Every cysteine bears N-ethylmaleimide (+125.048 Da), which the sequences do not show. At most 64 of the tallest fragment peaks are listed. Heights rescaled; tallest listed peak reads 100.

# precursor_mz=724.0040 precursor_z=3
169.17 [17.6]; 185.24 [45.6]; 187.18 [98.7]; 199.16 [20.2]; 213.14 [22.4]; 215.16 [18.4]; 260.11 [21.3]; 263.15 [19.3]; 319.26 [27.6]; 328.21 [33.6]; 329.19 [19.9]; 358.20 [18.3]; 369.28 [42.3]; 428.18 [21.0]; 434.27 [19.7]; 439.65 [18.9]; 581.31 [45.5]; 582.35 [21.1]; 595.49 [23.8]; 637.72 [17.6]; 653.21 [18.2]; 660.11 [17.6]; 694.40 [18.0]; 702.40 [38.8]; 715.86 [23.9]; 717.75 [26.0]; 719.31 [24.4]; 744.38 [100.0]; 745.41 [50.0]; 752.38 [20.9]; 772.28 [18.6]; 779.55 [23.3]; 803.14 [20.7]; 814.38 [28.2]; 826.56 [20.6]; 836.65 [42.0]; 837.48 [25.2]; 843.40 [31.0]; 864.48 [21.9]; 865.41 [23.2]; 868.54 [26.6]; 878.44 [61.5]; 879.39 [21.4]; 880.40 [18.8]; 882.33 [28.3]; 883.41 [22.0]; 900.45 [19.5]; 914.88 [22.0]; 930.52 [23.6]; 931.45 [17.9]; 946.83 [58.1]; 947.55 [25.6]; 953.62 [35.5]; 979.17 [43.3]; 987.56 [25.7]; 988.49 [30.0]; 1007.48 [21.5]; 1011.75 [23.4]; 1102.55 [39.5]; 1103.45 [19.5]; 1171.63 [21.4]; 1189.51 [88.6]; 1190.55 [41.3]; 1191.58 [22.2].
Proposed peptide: IVDNGYGYVSN[Deamidated]GSVYFDTAK
Match confidence: 0.95
Elemental formula: C98H140N22O34; Matched intensity: 42%; Cleavages seen: 14 of 19; From protein: Cysteine--tRNA ligase, cytoplasmic (CARS1, P49589); Position in protein: 255-274; Taxon: Homo sapiens; Observed mass: 2168.990 Da
Matched peaks: 185.24: a2, 213.14: b2, 319.26: y3, 328.21: b3, 434.27: y4, 581.31: y5, 582.35: y5 iso1, 595.49: y11++, 719.31: b7, 744.38: y6, 745.41: y6 iso1, 836.65: y15++, 843.40: y7, 882.33: b8, 930.52: y8, 931.45: y8 iso1, 979.17: y18++, 987.56: y9, 1102.55: y10, 1103.45: y10 iso1, 1189.51: y11, 1190.55: y11 iso1

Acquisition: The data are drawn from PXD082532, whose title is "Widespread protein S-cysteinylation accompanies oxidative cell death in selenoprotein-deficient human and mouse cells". Organisms in this study: Homo sapiens and Mus musculus. Proteolysis: trypsin. How were the spectra acquired? On Orbitrap Fusion Lumos, using HCD. MS2 resolution: low (0.5 m/z tolerance).